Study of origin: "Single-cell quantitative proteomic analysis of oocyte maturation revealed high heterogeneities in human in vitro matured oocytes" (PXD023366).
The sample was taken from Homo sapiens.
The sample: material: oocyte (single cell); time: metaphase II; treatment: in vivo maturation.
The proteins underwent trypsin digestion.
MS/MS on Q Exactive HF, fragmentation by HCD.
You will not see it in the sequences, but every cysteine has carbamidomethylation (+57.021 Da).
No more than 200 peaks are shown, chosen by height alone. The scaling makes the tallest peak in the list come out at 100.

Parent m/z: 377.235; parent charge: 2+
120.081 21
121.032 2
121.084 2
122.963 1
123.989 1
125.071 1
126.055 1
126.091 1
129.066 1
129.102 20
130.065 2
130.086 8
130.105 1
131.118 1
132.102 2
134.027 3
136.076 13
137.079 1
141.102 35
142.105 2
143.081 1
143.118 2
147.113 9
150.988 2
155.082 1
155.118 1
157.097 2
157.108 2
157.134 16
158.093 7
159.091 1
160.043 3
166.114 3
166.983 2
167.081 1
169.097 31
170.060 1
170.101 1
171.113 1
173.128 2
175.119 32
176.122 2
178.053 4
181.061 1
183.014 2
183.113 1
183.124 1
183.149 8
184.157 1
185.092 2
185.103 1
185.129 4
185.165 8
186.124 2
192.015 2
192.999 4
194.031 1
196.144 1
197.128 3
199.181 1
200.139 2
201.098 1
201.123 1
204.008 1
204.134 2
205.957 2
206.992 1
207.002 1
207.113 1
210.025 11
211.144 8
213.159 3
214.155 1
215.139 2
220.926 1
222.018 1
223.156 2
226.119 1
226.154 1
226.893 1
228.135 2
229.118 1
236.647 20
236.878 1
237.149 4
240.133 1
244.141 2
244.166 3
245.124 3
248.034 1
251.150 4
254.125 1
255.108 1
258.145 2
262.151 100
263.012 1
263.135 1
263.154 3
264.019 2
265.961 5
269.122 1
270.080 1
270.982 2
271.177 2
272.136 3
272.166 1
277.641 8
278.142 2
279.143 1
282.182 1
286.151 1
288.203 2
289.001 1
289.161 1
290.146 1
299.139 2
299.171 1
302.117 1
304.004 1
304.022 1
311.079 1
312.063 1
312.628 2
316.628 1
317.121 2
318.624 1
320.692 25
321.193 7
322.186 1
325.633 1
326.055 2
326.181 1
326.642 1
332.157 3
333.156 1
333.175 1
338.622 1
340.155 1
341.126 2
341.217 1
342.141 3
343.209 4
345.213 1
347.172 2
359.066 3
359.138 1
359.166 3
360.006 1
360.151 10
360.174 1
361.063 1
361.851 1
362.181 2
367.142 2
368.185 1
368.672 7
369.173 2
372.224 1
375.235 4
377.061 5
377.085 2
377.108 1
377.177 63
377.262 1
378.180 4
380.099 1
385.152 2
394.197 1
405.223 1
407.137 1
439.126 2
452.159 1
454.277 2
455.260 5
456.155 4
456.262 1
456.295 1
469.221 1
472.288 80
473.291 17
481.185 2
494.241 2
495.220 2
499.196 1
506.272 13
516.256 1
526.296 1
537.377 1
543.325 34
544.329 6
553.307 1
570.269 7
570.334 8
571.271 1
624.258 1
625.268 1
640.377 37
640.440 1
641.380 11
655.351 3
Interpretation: IPAPSIR
Probability correct: 0.99
Mods: none; Theoretical neutral mass: 752.4545 Da; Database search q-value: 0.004; Source protein: Protein HIDE1 (HIDE1, A8MVS5); Position in protein: 15-21; Taxon: Homo sapiens; Observed mass: 752.455 Da
Fragment ions:
157.108	y1-H2O
158.093	y1-NH3
175.119	y1
176.122	y1 M+1
183.149	a2
211.144	b2
228.135	y4-NH3²⁺
236.647	y4²⁺
237.149	y4²⁺ M+1
271.177	y2-NH3
272.166	y5²⁺
282.182	b3
288.203	y2
320.692	y6²⁺
321.193	y6²⁺ M+1
375.235	y3
454.277	y4-H2O
455.260	y4-NH3
456.262	y4-NH3 M+1
472.288	y4
473.291	y4 M+1
526.296	y5-NH3
543.325	y5
544.329	y5 M+1
640.377	y6
641.380	y6 M+1